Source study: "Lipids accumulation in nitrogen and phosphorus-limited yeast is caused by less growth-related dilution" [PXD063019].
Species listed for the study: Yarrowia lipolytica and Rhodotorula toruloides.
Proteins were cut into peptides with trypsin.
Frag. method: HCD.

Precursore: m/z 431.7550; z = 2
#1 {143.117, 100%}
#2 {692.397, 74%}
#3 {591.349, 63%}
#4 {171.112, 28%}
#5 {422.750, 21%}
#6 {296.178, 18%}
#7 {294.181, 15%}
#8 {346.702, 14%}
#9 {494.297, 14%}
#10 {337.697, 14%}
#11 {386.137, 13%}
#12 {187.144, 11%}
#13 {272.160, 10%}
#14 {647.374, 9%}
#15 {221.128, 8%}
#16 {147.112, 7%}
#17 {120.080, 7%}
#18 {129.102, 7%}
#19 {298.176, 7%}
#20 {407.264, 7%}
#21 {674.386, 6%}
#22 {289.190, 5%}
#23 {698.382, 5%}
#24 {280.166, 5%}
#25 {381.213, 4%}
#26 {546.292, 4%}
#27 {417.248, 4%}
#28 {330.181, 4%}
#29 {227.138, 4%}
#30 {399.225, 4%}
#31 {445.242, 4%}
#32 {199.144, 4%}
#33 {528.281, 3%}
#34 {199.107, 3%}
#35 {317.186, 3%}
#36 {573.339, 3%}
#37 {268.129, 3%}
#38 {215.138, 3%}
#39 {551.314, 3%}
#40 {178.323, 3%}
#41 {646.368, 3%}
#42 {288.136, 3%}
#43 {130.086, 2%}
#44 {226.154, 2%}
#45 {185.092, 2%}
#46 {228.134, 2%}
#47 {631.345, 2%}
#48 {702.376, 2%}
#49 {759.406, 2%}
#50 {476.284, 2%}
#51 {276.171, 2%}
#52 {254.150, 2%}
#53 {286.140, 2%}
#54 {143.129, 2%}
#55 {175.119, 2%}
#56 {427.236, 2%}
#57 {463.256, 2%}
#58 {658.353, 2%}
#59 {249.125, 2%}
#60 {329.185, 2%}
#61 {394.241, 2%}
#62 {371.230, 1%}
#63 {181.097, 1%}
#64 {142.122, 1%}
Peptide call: GITPSLFK
Est. probability: 0.99
PTMs: none; Elemental formula: C41H67N9O11; Mass error: -0.6 ppm; Intensity explained: 83%; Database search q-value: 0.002; Order not fixed by the main ion series: G1-I2
Fragment assignments:
y1 147.112
y2 294.181
y3 407.264
y4 494.297
y5 591.349
y5²⁺ 296.178
y6 692.397
y6²⁺ 346.702
b2 171.112
b3 272.160
y1-H2O 129.102
y1-NH3 130.086
y2-H2O 276.171
y4-H2O 476.284
y5-H2O 573.339
y6-H2O 674.386
y6-H2O²⁺ 337.697
y7-H2O²⁺ 394.241
b3-H2O 254.150
b6-H2O 551.314
b7-H2O 698.382
a2 143.117
precursor-H2O²⁺ 422.750
int TP-H2O 181.097
int PS 185.092
int IT-CO 187.144
int TP 199.107
int IT 215.138
int TPS-H2O 268.129
int PSL-H2O 280.166
int TPS 286.140
int PSL 298.176
int ITPS 399.225
int PSLF 445.242
imm(F) 120.080